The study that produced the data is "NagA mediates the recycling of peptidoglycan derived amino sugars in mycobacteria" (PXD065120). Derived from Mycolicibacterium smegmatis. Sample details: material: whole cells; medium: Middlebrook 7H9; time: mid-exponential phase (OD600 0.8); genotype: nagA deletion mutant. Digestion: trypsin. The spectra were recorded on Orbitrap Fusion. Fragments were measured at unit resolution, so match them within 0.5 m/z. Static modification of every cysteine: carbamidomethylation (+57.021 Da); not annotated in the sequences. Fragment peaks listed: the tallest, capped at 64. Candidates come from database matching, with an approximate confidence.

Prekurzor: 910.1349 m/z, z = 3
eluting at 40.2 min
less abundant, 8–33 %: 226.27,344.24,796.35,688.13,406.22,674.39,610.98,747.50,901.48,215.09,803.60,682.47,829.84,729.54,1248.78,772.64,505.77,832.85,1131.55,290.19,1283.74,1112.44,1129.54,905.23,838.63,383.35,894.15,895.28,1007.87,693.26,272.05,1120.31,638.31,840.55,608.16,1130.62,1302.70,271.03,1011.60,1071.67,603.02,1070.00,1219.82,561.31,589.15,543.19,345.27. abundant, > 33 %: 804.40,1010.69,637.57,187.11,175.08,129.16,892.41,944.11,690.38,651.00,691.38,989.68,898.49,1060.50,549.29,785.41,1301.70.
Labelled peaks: 175.08 y1 +R, 785.41 y8, 1010.69 y10 +PK, 505.77 y10 2+, 549.29 y11 2+ +S, 829.84 y16 2+, 894.15 y17 2+ +E, 1007.87 y19 2+ +KV, 215.09 b2 +TL, 344.24 b3 +E, 674.39 b11 2+, 682.47 y14-H2O 2+, 1248.78 y23-H2O 2+, 187.11 a2, 1071.67 y20 2+ or b9, 1011.60 y10 iso1
Candidates:
1) TLEENQKVEFEVGQSPKGPQATGVR (fairly high)
Chemical formula: C117H190N34O41
Calculated monoisotopic mass: 2727.3828 Da
Error: +0.0 ppm
Share of listed intensity explained: 28%
Bonds covered: 10 of 24
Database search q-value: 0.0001
Source protein: Probable cold shock protein A (cspA, A0R5E1)
Species: Mycolicibacterium smegmatis
Neutral mass: 2727.383 Da
Residues whose order the peaks leave open: T1-L2, E4-Q6, K7-V8, F10-E11, V12-Q14, P16-K17, G18-V24